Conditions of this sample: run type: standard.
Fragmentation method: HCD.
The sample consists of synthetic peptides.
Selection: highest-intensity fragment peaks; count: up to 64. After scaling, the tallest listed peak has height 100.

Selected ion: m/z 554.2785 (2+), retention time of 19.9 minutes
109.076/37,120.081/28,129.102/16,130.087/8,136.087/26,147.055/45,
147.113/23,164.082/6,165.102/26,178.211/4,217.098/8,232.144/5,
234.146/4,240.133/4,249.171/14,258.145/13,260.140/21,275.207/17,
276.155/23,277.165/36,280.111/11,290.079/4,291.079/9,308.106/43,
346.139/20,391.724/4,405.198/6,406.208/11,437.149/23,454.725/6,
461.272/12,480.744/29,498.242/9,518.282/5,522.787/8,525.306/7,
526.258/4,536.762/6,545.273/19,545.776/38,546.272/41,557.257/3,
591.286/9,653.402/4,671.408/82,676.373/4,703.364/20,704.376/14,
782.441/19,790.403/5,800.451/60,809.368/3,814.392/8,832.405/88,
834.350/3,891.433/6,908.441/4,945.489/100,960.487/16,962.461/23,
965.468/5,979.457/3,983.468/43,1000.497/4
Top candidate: FC(+57.02)EPIGEKK (prob. 99%)
Modified residues: carbamidomethylation on C2
Share of listed intensity explained: 35%
Bond coverage: 6 of 8
Stretches of unproven order: P4-I5, G6-E7
Explained peaks: 120.081 = immonium F, 129.102 = y1-H2O+, 130.087 = y1-NH3+, 147.113 = y1+, 275.207 = y2+, 280.111 = a2+, 308.106 = b2+, 391.724 = y7-H2O++, 437.149 = b3+, 461.272 = y4+, 480.744 = y8++, 525.306 = internal PIGEK, 545.273 = parent-H2O++, 653.402 = y6-H2O+, 671.408 = y6+, 782.441 = y7-H2O+, 800.451 = y7+, 960.487 = y8+